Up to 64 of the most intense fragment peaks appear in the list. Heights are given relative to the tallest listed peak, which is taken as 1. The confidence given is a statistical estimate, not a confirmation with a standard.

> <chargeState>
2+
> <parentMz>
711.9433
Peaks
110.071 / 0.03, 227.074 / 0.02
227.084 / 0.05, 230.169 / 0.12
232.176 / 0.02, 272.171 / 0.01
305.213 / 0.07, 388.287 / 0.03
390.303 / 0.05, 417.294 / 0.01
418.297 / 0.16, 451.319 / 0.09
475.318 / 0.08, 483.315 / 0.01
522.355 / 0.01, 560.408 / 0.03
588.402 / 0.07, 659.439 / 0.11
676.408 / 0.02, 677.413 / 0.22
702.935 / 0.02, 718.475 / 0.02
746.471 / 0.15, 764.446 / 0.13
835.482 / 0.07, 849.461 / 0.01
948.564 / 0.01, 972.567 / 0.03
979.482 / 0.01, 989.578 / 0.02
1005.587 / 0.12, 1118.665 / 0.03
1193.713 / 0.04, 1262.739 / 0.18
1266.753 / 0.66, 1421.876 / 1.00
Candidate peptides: {"(tmtpro)-IGLASPEK(tmtpro)": "almost certain, 99%"}
Molecular formula: C52[13C]14H113N11[15N]4O18; Monoisotopic mass: 1421.8739 Da; Error: -1.3 ppm; Bond coverage: 6 of 7; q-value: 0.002
Interpreted peaks: 451.319 is y1; 677.413 is y3; 764.446 is y4; 835.482 is y5; 948.564 is y6; 1005.587 is y7; 418.297 is b1; 475.318 is b2; 588.402 is b3; 659.439 is b4; 746.471 is b5; 972.567 is b7; 390.303 is a1; 560.408 is a3; 718.475 is a5; 702.935 is parent-H2O++; 305.213 is tag ion

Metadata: Enzyme: trypsin. Acquisition was done on Orbitrap Exploris 480. Peaks come from MaxQuant's processed lists, in which most multiply charged fragments are given as 1+.